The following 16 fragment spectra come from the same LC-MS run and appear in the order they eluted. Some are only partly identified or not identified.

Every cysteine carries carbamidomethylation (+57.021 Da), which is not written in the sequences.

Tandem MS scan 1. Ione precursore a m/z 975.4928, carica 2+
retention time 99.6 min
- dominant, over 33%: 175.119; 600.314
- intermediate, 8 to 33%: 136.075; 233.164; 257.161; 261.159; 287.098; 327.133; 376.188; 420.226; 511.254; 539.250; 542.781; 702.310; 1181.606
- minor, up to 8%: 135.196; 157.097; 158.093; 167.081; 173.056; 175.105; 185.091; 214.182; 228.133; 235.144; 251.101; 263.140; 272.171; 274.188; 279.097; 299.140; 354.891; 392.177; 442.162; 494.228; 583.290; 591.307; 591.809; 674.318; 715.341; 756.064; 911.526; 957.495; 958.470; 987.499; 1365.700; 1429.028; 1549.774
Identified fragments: 158.09 -> y1-17, 173.06 -> b2, 175.12 -> y1, 287.10 -> b3, 542.78 -> y11^2, 591.31 -> y12^2, 591.81 -> y12^2 M+1, 987.50 -> y10, 1181.61 -> y12, 1365.70 -> y14, 1549.77 -> y16
Likeliest peptide: DGNLPSPSPPPGQAPSAFGR at M+1
Chance of being right: 0.85
Not ruled out: anything else (prob. 0.15)
Matched intensity: 25%; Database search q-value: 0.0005; Protein's organism: Chlamydomonas reinhardtii; Order taken from the database: D1-G2, P5-S6, P7-S8, P11-G19

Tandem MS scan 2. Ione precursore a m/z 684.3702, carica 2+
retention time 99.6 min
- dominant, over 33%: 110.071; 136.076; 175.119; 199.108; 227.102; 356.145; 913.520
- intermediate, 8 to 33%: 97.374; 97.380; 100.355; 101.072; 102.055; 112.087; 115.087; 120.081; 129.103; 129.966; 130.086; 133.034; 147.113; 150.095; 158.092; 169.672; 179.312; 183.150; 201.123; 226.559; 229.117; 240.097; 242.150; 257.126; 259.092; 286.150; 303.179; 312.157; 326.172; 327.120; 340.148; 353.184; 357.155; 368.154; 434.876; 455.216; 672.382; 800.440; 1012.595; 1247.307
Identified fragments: 101.07 -> immonium Q, 102.06 -> immonium E, 112.09 -> immonium R-17, 158.09 -> y1-17, 175.12 -> y1, 199.11 -> a2, 201.12 -> EV-28 internal, 227.10 -> b2, 229.12 -> EV internal, 242.15 -> LQ internal, 257.13 -> QQ internal, 259.09 -> EE internal, 286.15 -> y2-17, 303.18 -> y2, 356.15 -> b3, 455.22 -> b4, 672.38 -> y5, 800.44 -> y6, 913.52 -> y7, 1012.60 -> y8
Likeliest peptide: PEEVLQQQLQR
Chance of being right: 0.99
Not ruled out: none in contention
Error: +3.9 ppm; Matched intensity: 61%; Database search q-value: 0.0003; Protein's organism: Chlamydomonas reinhardtii; Order taken from the database: P1-E2, Q7-L9

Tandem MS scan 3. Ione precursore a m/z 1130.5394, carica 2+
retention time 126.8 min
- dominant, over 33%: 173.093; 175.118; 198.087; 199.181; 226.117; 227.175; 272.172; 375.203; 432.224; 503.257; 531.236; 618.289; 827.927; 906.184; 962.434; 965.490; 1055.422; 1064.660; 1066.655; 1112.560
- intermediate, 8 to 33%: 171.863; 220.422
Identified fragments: 199.18 -> a2, 227.18 -> b2, 375.20 -> y3, 432.22 -> y4, 503.26 -> y5, 618.29 -> y6
Likeliest peptide: LITAGNFNM[Oxidation]NVWTYDAGNNK at M+1
Chance of being right: 0.80
Not ruled out: anything else (prob. 0.20)

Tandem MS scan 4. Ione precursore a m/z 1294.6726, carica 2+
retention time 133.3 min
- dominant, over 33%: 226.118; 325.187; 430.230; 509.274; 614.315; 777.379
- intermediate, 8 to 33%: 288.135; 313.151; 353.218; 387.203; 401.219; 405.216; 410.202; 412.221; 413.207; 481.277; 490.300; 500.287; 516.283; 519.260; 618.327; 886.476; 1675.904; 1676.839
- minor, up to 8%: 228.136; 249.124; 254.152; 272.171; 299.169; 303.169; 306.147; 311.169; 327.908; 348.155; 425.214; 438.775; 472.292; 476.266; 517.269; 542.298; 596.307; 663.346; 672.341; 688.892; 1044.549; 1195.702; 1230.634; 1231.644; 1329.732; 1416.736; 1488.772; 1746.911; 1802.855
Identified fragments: 413.21 -> b6, 425.21 -> y3, 618.33 -> y5-17, 886.48 -> y8, 1044.55 -> y10, 1230.63 -> y12, 1231.64 -> y12 M+1, 1329.73 -> y13, 1416.74 -> y14, 1746.91 -> y18
Likeliest peptide: GAGGLGLDAEASTASVSVSAPGPPLSYR at M+1
Chance of being right: 0.90
Not ruled out: none in contention
Matched intensity: 12%; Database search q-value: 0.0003; Protein's organism: Chlamydomonas reinhardtii; Order taken from the database: G1-G6, L7-E10, A11-A14, S17-V18, S19-A20, P21-L25, S26-R28

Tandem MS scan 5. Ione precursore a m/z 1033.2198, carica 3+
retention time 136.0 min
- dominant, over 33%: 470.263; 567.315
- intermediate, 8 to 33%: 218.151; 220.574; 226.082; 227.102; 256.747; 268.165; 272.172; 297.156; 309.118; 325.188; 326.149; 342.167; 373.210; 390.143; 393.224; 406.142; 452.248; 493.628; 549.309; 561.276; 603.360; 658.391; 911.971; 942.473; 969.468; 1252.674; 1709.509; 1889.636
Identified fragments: 268.17 -> PLG internal, 325.19 -> NPL internal, 326.15 -> NNP internal, 373.21 -> y3, 390.14 -> M[Oxidation]NQ internal, 393.22 -> LAHA internal, 406.14 -> b4, 452.25 -> y4-18, 470.26 -> y4, 549.31 -> y5-18, 567.32 -> y5, 603.36 -> PLLAHA internal, 942.47 -> y8
Likeliest peptide: GSM[Oxidation]NQNPLLAHAPLGTVKPVLFNNPPPEK at M+1
Chance of being right: 0.45
Not ruled out: anything else (prob. 0.55)

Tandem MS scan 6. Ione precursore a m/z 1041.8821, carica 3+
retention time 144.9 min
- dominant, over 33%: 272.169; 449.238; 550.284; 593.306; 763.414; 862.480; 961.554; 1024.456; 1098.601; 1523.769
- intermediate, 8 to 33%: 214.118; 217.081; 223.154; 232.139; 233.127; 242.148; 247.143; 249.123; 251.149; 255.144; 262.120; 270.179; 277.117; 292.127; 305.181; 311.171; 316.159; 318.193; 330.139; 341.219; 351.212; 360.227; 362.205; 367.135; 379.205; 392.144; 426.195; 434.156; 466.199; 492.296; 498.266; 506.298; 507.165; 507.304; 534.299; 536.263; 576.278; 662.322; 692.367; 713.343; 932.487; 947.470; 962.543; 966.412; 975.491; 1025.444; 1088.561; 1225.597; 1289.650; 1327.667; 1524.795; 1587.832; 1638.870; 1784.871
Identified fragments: 232.14 -> y2, 242.15 -> GAL internal, 270.18 -> VVA internal, 311.17 -> NPV internal, 316.16 -> y3-17, 360.23 -> b3, 367.14 -> NDH internal, 379.21 -> GALH internal, 392.14 -> FED internal, 426.20 -> PVND internal, 466.20 -> VNDH internal, 536.26 -> b10-17^2, 576.28 -> y5-17, 593.31 -> y5, 662.32 -> PVNDHV internal, 692.37 -> y6, 763.41 -> y7, 862.48 -> y8, 961.55 -> y9, 975.49 -> b9, 1088.56 -> b10, 1098.60 -> y10, 1225.60 -> b11, 1327.67 -> y12, 1523.77 -> y14
Likeliest peptide: LVFEDDKGALHLFNPVNDHVVAVPYTGR at M+1
Chance of being right: 0.90
Not ruled out: none in contention
Matched intensity: 48%; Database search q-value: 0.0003; Protein's organism: Chlamydomonas reinhardtii; Order taken from the database: L1-F3, E4-A9, L12-N14, P15-V16, N17-D18, P24-T26, G27-R28

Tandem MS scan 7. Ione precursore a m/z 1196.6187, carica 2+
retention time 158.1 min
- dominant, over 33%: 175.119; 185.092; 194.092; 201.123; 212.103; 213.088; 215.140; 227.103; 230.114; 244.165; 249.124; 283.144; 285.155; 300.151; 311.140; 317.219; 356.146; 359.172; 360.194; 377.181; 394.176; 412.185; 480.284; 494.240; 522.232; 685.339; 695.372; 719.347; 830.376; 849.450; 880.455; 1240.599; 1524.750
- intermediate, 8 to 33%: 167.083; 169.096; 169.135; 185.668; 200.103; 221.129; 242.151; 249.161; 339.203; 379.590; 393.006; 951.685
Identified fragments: 212.10 -> b2-18, 213.09 -> b2-17, 230.11 -> b2, 285.16 -> AAAA internal, 317.22 -> y3, 359.17 -> b3-18, 377.18 -> b3, 394.18 -> TFY-18 internal, 412.19 -> TFY internal, 480.28 -> y4, 522.23 -> b4-18, 695.37 -> y6, 849.45 -> b7-18, 880.46 -> y8, 1240.60 -> y12, 1524.75 -> y16
Likeliest peptide: QTFYLTLAAAAASTTNANTYAVK at M+1
Chance of being right: 0.90
Not ruled out: none in contention
Matched intensity: 41%; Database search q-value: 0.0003; Order taken from the database: Q1-T2, Y4-L7, A12-T15, N16-A17, N18-T19, A21-K23

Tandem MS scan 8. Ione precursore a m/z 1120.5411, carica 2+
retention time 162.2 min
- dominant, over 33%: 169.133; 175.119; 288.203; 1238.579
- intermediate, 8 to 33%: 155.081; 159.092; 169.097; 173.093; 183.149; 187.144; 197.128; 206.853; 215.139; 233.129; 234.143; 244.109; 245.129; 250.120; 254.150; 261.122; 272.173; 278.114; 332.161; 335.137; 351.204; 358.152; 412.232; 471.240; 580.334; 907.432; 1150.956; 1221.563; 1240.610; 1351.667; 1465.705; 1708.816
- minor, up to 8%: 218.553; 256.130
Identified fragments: 155.08 -> GP internal, 159.09 -> immonium W, 169.13 -> PV-28 internal, 175.12 -> y1, 197.13 -> PV internal, 233.13 -> PY-28 internal, 244.11 -> GW internal, 250.12 -> a2, 254.15 -> GPV internal, 261.12 -> PY internal, 278.11 -> b2, 288.20 -> y2, 332.16 -> PYA internal, 335.14 -> b3, 358.15 -> GWN internal, 471.24 -> GWNI internal, 907.43 -> y7, 1221.56 -> y10-17, 1238.58 -> y10, 1351.67 -> y11, 1465.71 -> y12, 1708.82 -> y14
Likeliest peptide: NYGPVGWNIPYAFNENDLR at M+1
Chance of being right: 0.99
Not ruled out: none in contention
Matched intensity: 77%; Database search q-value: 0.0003; Protein's organism: Chlamydomonas reinhardtii; Order taken from the database: N1-Y2, P4-V5, G6-W7, P10-A12, F13-D17

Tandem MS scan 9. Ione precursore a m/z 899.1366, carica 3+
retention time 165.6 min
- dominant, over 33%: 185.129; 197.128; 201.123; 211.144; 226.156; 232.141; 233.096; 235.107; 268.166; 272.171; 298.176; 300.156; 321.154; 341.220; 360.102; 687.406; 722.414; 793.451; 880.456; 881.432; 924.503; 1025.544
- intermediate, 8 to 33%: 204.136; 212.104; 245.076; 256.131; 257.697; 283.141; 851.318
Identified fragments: 185.13 -> b2, 298.18 -> PLS internal, 300.16 -> b3, 321.15 -> y2-17, 360.10 -> DDE internal, 722.41 -> y6, 793.45 -> y7, 924.50 -> y8, 1025.54 -> y9
Likeliest peptide: LADFDDEVKPLSEPITMATIGIYR at M+1
Chance of being right: 0.90
Not ruled out: none in contention
Matched intensity: 38%; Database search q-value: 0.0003; Protein's organism: Chlamydomonas reinhardtii; Order taken from the database: L1-A2, F4-I15, T19-R24

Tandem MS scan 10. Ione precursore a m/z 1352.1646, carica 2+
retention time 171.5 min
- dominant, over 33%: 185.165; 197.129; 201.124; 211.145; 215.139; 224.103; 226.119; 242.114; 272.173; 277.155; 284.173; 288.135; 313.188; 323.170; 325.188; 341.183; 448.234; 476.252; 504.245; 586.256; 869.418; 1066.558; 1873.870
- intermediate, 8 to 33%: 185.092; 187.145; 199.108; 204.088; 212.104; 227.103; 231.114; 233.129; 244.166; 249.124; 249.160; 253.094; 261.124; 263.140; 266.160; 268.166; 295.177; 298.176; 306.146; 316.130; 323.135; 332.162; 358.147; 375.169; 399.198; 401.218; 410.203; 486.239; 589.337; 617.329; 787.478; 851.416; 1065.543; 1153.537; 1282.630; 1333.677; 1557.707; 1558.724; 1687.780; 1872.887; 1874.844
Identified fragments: 185.17 -> a2, 266.16 -> y2-18, 284.17 -> y2, 399.20 -> y3, 851.42 -> y7-18, 869.42 -> y7, 1065.54 -> y9, 1557.71 -> y13, 1558.72 -> y13 M+1
Likeliest peptide: IVPGSVYIWEFESEPVPMELDHK at M+2
Chance of being right: 0.60
Not ruled out: anything else (prob. 0.40)

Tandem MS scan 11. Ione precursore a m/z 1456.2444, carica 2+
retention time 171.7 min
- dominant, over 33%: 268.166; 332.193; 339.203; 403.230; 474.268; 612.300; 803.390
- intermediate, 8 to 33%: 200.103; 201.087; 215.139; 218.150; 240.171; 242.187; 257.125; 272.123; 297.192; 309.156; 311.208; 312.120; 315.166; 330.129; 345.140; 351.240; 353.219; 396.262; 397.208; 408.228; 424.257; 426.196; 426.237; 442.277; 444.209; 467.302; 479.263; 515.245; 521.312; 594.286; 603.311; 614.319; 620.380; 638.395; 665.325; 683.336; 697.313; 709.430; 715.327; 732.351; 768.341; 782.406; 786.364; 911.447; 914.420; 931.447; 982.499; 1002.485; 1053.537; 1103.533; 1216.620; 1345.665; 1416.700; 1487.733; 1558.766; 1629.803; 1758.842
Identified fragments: 200.10 -> AQ internal, 201.09 -> EA internal, 215.14 -> a2, 218.15 -> y2, 242.19 -> LK internal, 257.13 -> AAN internal, 268.17 -> PAV internal, 272.12 -> EAA internal, 297.19 -> KPA internal, 312.12 -> AEE-18 internal, 315.17 -> y3-17, 330.13 -> AEE internal, 332.19 -> y3, 339.20 -> PAVA internal, 345.14 -> ASAD internal, 353.22 -> b3-18, 396.26 -> KPAV internal, 403.23 -> y4, 426.24 -> PAVAS internal, 474.27 -> y5, 521.31 -> b5-18, 603.31 -> y6, 620.38 -> b6-18, 709.43 -> b7, 715.33 -> y7-17, 732.35 -> y7, 786.36 -> y8-17, 803.39 -> y8, 914.42 -> y9-17, 931.45 -> y9, 1002.49 -> y10, 1103.53 -> y11, 1216.62 -> y12, 1345.67 -> y13, 1416.70 -> y14, 1487.73 -> y15, 1558.77 -> y16, 1629.80 -> y17, 1758.84 -> y18
Likeliest peptide: ELKPAVASADAVEAAAAELTAQAEEAANAK at M+1
Chance of being right: 0.99
Not ruled out: none in contention
Matched intensity: 71%; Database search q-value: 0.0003; Protein's organism: Chlamydomonas reinhardtii; Order taken from the database: E1-A7, S8-V12, A29-K30

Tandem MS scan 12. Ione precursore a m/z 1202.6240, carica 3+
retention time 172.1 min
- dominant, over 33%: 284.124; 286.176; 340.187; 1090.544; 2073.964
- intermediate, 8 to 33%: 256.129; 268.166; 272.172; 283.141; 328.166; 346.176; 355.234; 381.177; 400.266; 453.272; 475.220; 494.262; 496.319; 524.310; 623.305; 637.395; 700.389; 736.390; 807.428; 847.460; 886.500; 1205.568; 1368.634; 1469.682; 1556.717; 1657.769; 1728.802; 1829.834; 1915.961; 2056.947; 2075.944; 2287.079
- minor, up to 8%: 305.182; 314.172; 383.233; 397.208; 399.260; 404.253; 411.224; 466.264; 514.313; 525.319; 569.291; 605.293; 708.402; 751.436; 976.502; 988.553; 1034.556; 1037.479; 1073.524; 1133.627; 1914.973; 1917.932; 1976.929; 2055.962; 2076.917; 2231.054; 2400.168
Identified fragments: 268.17 -> b3-18, 272.17 -> y2, 284.12 -> PGE internal, 286.18 -> b3, 314.17 -> ELA internal, 328.17 -> PFT-18 internal, 340.19 -> EPL internal, 346.18 -> PFT internal, 355.23 -> LALG internal, 381.18 -> PGEP internal, 397.21 -> LPGE internal, 399.26 -> b4, 400.27 -> y3, 453.27 -> PLEL internal, 494.26 -> PGEPL internal, 496.32 -> b5, 514.31 -> y4, 524.31 -> PLELA internal, 605.29 -> PFTATS internal, 623.31 -> PGEPLE internal, 637.40 -> PLELAL internal, 700.39 -> y5, 847.46 -> y6, 976.50 -> y7, 1037.48 -> y17^2, 1073.52 -> y8-17, 1090.54 -> y8, 1205.57 -> y9, 1368.63 -> y10, 1469.68 -> y11, 1556.72 -> y12, 1657.77 -> y13, 1728.80 -> y14, 1829.83 -> y15, 1976.93 -> y16, 2055.96 -> y17-18, 2056.95 -> y17-17, 2073.96 -> y17, 2287.08 -> y20, 2400.17 -> y21
Likeliest peptide: TALLPGEPLELALGGVPFTATSTYDNEFWNKPR at M+1
Chance of being right: 0.99
Not ruled out: none in contention
Matched intensity: 77%; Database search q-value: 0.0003; Protein's organism: Chlamydomonas reinhardtii; Order taken from the database: T1-L3, G6-A12, G14-V16, P32-R33

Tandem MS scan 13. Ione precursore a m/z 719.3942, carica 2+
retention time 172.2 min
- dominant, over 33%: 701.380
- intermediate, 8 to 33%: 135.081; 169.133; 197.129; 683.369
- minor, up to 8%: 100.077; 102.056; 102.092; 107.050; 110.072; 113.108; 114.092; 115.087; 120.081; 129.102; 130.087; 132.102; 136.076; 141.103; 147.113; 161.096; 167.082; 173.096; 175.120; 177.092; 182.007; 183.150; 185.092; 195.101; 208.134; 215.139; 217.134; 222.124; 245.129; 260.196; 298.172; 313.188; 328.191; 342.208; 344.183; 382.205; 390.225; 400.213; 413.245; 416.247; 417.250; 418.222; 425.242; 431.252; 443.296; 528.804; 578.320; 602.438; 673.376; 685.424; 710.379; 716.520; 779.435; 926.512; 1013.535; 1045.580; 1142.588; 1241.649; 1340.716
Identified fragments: 102.06 -> immonium E, 120.08 -> immonium F, 169.13 -> a2, 175.12 -> y1, 197.13 -> b2, 390.23 -> y7^2, 425.24 -> b4, 710.38 -> precursor-18^2, 779.44 -> y7, 926.51 -> y8, 1013.54 -> y9, 1142.59 -> y10, 1241.65 -> y11, 1340.72 -> y12
Likeliest peptide: PVVESFGFTSVLR
Chance of being right: 0.90
Not ruled out: none in contention
Error: +5.2 ppm; Matched intensity: 19%; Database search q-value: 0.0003; Protein's organism: Chlamydomonas reinhardtii; Order taken from the database: G7-L12

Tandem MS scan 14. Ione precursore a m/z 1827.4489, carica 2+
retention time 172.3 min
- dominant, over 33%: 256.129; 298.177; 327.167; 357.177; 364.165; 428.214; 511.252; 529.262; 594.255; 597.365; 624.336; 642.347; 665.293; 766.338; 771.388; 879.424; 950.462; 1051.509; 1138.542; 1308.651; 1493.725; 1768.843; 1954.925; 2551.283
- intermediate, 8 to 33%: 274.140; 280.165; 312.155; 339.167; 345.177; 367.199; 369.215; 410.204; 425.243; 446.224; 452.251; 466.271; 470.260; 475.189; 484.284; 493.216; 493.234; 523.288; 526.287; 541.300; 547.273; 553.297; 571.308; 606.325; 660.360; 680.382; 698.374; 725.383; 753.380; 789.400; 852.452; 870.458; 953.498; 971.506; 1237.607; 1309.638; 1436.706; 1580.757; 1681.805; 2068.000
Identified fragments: 256.13 -> b3-18, 274.14 -> b3, 280.17 -> PVT-18 internal, 298.18 -> PVT internal, 327.17 -> b4-18, 345.18 -> b4, 364.17 -> y3, 428.21 -> b5-18, 446.22 -> b5, 529.26 -> b6-18, 547.27 -> b6, 594.26 -> y5, 597.37 -> PVTSVI internal, 642.35 -> b7-18, 660.36 -> b7, 665.29 -> y6, 766.34 -> y7, 771.39 -> b8-18, 789.40 -> b8, 870.46 -> b9-18, 879.42 -> y8, 950.46 -> y9, 971.51 -> b10-18, 1051.51 -> y10, 1138.54 -> y11, 1237.61 -> y12, 1308.65 -> y13, 1436.71 -> y15, 1493.73 -> y16, 1580.76 -> y17, 1681.81 -> y18, 1768.84 -> y19, 1954.93 -> y20, 2068.00 -> y21, 2551.28 -> y26
Likeliest peptide: ATTATTIEVTLPVTSVIWSTSGGAAVSTALTATECGK at M+1
Chance of being right: 0.99
Not ruled out: none in contention
Matched intensity: 65%; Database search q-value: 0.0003; Order taken from the database: A1-T3, V9-L11, P12-V16, G23-A24, T33-E34, C35-K37

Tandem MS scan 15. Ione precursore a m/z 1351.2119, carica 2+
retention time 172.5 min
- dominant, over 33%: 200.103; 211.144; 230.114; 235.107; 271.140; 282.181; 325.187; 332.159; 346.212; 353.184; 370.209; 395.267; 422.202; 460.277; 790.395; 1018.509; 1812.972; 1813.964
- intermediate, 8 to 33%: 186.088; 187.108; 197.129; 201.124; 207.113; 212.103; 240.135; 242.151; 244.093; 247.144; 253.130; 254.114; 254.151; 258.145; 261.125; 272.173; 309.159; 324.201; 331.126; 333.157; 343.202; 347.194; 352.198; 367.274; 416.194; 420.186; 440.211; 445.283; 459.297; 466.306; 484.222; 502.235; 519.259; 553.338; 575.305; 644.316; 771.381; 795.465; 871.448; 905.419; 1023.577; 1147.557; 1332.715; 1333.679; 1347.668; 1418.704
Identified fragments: 200.10 -> b2, 242.15 -> AAV internal, 253.13 -> b3-18, 254.11 -> b3-17, 258.15 -> y2-18, 271.14 -> b3, 282.18 -> PLA internal, 325.19 -> QVP internal, 331.13 -> DSQ internal, 333.16 -> FGQ internal, 347.19 -> y3, 352.20 -> b4-18, 353.18 -> b4-17, 370.21 -> b4, 395.27 -> PLAL internal, 420.19 -> SFGQ internal, 440.21 -> b5-17, 460.28 -> y4, 466.31 -> PLALA internal, 553.34 -> PLALAS internal, 575.31 -> y5, 771.38 -> b8-18, 790.40 -> y7, 905.42 -> y8, 1018.51 -> y9, 1147.56 -> y10, 1347.67 -> y12, 1418.70 -> y13, 1812.97 -> y17, 1813.96 -> y17 M+1
Likeliest peptide: QAAVSFGQVPLALASLELDSQDLAEK at M+1
Chance of being right: 0.98
Not ruled out: none in contention
Matched intensity: 57%; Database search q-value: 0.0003; Protein's organism: Chlamydomonas reinhardtii; Order taken from the database: Q1-A2, S5-V9, P10-L13, S15-L16, S20-Q21, A24-K26

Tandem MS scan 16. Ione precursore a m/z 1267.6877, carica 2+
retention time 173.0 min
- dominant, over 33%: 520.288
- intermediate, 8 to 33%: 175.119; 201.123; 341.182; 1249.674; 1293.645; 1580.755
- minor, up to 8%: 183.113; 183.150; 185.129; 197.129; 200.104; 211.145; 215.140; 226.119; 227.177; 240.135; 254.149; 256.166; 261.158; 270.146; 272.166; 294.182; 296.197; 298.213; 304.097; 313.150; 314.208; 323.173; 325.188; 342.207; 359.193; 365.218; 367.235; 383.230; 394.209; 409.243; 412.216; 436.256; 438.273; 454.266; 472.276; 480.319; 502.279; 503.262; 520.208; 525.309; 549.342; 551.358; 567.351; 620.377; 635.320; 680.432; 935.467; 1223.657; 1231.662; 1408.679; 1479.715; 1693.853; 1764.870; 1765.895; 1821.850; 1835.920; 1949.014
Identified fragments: 175.12 -> y1, 183.11 -> SL-18 internal, 185.13 -> LA internal, 197.13 -> LT-18 internal, 201.12 -> SL internal, 215.14 -> LT internal, 227.18 -> IL internal, 254.15 -> b3-18, 256.17 -> LAA internal, 296.20 -> LSI-18 internal, 298.21 -> LLA internal, 314.21 -> LSI internal, 341.18 -> b4-18, 359.19 -> b4, 454.27 -> b5-18, 472.28 -> b5, 502.28 -> y4-18, 503.26 -> y4-17, 520.29 -> y4, 567.35 -> b6-18, 635.32 -> y5, 680.43 -> b7-18, 935.47 -> y9, 1231.66 -> y25^2, 1293.65 -> y13, 1408.68 -> y14, 1479.72 -> y15, 1580.76 -> y16, 1693.85 -> y17, 1764.87 -> y18, 1835.92 -> y19, 1949.01 -> y20
Likeliest peptide: ASLSILLAALTADGSLTSAAADPTFR at M+1
Chance of being right: 0.99
Not ruled out: none in contention
Matched intensity: 67%; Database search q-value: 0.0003; Protein's organism: Chlamydomonas reinhardtii; Order taken from the database: S2-S4, G14-T17, S18-A21, P23-F25

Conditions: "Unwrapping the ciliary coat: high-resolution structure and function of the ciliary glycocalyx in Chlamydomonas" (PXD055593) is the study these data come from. Taxonomy: Chlamydomonas reinhardtii. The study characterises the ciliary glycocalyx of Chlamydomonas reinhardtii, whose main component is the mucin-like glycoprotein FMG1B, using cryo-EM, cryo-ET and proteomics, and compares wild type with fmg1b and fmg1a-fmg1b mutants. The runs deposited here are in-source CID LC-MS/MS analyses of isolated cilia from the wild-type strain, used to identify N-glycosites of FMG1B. Sample conditions: strain: M32; genotype: wild type; material: isolated cilia. Digestion enzyme: trypsin. Precursors were fragmented using HCD; instrument: Q Exactive HF.